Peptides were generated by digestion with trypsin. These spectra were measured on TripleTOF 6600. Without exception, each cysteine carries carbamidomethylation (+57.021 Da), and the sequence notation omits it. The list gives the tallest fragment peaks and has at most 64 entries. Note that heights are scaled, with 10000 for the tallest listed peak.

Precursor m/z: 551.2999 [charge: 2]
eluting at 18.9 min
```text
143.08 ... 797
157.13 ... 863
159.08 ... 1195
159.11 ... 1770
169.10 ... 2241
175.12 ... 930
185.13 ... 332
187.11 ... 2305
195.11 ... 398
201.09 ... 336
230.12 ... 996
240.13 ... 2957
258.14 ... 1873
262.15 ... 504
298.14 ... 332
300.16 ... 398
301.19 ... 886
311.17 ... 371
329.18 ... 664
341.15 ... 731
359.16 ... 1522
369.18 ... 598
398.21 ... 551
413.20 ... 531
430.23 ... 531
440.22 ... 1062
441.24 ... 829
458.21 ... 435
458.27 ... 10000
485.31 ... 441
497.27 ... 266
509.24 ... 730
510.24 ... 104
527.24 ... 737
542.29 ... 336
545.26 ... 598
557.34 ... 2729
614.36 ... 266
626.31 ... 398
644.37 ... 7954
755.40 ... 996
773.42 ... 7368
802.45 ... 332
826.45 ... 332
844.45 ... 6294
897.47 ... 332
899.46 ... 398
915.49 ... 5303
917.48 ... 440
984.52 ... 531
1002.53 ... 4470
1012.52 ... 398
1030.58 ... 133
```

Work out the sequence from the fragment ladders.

The precursor ion at m/z 551.2999 carries charge 2+, so its neutral mass is 1100.585 Da.

y series (read from the C-terminus; start 19.018, water plus a proton):
y1 175.12: +156.10 = R
y2 262.15: +87.03 = S
y4 458.27: +196.12 = a gap, perhaps P + V
y5 557.34: +99.07 = V
y6 644.37: +87.03 = S
y7 773.42: +129.05 = E
y8 844.45: +71.03 = A
y9 915.49: +71.04 = A
y10 1002.53: +87.04 = S
Gap from the last y ion to MH+: 99.06 = V

In the b series, reading runs from the N-terminus and begins at a proton (1.007):
b2 187.11: +186.10 = a gap, perhaps S + V
b3 258.14: +71.03 = A
b4 329.18: +71.04 = A
b6 545.26: +216.08 = a gap, perhaps D + T, or E + S

Partial sequence: VSAAESV<gap 196.12>SR.

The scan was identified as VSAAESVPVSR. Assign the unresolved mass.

The gap of 196.12 is PV, calculated 196.121.
Total: 1100.583 Da calculated, 1100.585 Da from the precursor.

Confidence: 99%
Labelled peaks: 143.08 is int(AA); 159.08 is int(SA); 159.11 is a2; 169.10 is b2-H2O; 175.12 is y1; 187.11 is b2; 201.09 is int(AE); 230.12 is int(SAA); 240.13 is b3-H2O; 258.14 is b3; 262.15 is y2; 301.19 is a4; 311.17 is b4-H2O; 329.18 is b4; 359.16 is int(SAAE); 413.20 is int(ESVP); 440.22 is b5-H2O; 441.24 is y4-NH3; 458.27 is y4; 527.24 is b6-H2O; 542.29 is parent-H2O^2+; 545.26 is b6; 557.34 is y5; 626.31 is b7-H2O; 644.37 is y6; 755.40 is y7-H2O; 773.42 is y7; 826.45 is y8-H2O; 844.45 is y8; 897.47 is y9-H2O; 915.49 is y9; 984.52 is y10-H2O; 1002.53 is y10